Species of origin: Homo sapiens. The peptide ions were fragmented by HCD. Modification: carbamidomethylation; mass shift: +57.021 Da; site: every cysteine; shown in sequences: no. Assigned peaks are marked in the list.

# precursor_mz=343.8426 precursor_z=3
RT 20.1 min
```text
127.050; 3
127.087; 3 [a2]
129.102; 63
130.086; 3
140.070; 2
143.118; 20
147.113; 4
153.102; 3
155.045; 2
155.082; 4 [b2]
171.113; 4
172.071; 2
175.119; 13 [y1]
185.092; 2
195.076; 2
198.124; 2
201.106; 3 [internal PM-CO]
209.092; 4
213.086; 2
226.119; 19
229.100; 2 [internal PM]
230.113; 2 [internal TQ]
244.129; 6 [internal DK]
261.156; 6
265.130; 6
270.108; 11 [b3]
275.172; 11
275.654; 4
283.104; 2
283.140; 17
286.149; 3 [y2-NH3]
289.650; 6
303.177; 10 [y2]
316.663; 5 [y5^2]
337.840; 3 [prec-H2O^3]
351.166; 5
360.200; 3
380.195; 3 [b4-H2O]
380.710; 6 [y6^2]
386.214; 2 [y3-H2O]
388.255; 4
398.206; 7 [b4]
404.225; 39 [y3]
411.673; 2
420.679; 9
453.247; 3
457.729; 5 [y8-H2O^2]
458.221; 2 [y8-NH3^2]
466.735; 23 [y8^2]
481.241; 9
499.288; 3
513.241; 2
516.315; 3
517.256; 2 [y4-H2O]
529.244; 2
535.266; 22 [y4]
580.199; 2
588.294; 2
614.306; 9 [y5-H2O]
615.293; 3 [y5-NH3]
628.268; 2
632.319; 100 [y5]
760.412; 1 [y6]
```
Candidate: PGDKPMTQR
Probability correct: 0.99
Other possibilities: none
Chemical formula: C42H72N14O14S; Monoisotopic mass: 1028.5073 Da; Bond coverage: 8 of 8; Protein's organism: Homo sapiens; Observed mass: 1028.506 Da; Order not fixed by the main ion series: none